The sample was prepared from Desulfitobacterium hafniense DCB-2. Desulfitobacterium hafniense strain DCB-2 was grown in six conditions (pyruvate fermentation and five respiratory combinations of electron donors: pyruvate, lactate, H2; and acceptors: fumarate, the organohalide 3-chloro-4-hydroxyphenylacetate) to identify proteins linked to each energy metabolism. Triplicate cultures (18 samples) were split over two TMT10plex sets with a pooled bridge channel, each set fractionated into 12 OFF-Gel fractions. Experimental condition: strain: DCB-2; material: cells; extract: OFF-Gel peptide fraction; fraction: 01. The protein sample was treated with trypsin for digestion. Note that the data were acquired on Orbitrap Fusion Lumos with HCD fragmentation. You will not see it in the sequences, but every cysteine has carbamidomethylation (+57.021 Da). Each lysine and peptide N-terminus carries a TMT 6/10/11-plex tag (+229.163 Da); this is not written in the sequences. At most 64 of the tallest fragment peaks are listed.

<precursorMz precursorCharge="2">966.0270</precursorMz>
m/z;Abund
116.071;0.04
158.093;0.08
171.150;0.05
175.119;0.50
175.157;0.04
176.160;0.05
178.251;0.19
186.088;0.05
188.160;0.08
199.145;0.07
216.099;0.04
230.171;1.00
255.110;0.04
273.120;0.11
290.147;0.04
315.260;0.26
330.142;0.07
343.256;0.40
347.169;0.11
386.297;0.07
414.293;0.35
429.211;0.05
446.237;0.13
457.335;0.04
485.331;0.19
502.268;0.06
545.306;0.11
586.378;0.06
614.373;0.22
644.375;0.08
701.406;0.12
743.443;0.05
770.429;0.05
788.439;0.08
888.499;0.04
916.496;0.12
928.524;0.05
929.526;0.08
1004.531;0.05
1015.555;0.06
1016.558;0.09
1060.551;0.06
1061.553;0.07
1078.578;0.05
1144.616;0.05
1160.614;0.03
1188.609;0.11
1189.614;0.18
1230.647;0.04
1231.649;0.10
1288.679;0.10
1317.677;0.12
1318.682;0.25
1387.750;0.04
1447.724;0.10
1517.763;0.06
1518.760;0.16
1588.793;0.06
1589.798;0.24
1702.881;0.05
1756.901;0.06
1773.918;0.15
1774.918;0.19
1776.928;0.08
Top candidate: LAAESSQSGQVVVVGDR
Match probability: 0.99
Next best: none in contention
Chemical formula: C78[13C]4H140N23[15N]O29 | Error: +3.7 ppm | Bond coverage: 16 of 16 | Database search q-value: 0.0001 | Source protein: 4-hydroxy-3-methylbut-2-enyl diphosphate reductase (ispH, B8G2Q3) | Location: 103-119
Fragment assignments:
175.119: y1
290.147: y2
347.169: y3
446.237: y4
545.306: y5
644.375: y6
743.443: y7
928.524: y9
1015.555: y10
1230.647: y12
1317.677: y13
1517.763: y15
1588.793: y16
343.256: b1
414.293: b2
485.331: b3
614.373: b4
701.406: b5
788.439: b6
916.496: b7
1060.551: b9
1188.609: b10
158.093: y1-NH3
273.120: y2-NH3
330.142: y3-NH3
429.211: y4-NH3
770.429: b6-H2O
315.260: a1
386.297: a2
457.335: a3
586.378: a4
888.499: a7
1160.614: a10
171.150: VV-CO internal
186.088: GQ internal
199.145: VV internal
216.099: SQ internal
230.171: whole tag
1061.553: b9 M+1